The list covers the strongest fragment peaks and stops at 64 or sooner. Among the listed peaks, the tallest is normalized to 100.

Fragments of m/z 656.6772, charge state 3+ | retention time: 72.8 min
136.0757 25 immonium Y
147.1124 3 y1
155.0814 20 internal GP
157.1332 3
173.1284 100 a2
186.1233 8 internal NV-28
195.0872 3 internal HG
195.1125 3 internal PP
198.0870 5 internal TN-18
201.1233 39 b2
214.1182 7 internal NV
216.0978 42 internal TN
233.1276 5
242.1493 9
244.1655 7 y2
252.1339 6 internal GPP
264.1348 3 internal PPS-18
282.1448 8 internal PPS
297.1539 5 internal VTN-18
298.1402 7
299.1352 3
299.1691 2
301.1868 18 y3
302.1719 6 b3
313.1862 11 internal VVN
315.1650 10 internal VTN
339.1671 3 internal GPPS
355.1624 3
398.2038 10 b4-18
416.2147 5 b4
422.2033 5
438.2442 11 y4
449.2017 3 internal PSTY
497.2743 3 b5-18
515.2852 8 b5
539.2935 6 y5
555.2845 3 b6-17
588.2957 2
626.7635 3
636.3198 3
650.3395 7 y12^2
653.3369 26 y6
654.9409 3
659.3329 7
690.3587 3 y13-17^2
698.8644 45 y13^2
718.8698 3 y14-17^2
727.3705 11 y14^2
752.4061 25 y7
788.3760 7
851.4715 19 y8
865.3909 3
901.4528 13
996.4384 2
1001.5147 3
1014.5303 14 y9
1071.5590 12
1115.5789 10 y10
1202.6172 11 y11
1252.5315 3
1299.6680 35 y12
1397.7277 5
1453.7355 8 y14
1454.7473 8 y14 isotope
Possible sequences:
* TVTNVGPPSTYVVNTHGPK [very strong, 99%]
Monoisotopic mass: 1967.0112 Da | Precursor mass error: -0.7 ppm | Precursor neutral mass: 1967.010 Da | Residues whose order the peaks leave open: T1-V2

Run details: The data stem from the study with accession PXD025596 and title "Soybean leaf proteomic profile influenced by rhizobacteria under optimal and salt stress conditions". The sample was sourced from Glycine max. Sample conditions: material: leaf; setting: growth chamber, vermiculite; time: 28 days after planting. Protease used: trypsin. Instrument of acquisition: Q Exactive HF.